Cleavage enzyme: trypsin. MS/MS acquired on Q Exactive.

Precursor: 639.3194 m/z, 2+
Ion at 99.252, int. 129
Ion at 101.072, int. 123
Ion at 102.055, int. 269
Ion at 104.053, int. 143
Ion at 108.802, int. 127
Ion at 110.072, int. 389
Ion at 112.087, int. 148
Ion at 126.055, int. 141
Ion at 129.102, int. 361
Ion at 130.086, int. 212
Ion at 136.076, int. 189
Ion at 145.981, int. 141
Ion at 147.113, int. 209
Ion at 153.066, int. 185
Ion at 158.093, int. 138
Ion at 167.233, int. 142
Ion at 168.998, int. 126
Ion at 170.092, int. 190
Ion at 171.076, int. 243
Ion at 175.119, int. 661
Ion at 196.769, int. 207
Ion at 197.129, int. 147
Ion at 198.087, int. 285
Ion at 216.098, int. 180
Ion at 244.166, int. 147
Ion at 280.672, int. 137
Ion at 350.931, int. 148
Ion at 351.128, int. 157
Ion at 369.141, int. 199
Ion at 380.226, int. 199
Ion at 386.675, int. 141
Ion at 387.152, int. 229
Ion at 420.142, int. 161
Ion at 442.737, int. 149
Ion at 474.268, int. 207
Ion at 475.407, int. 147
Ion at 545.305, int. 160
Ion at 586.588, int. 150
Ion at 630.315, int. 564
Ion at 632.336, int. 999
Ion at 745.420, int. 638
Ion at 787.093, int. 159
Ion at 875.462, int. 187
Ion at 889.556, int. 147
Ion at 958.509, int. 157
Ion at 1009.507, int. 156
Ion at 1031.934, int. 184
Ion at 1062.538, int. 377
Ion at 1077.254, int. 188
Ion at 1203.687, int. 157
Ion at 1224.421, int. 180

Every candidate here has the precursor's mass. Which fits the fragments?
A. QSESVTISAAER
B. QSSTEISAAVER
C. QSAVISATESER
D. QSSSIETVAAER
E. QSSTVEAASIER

Answer: B

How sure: 0.99
Fragment matches: 175.119 is y1, 474.268 is y4, 545.305 is y5, 632.336 is y6, 745.420 is y7, 1062.538 is y10, 216.098 is b2, 158.093 is y1-NH3, 198.087 is b2-H2O, 387.152 is b4-NH3, 101.072 is a1, 630.315 is precursor-H2O^2, 102.055 is imm(E), 112.087 is imm(R-NH3)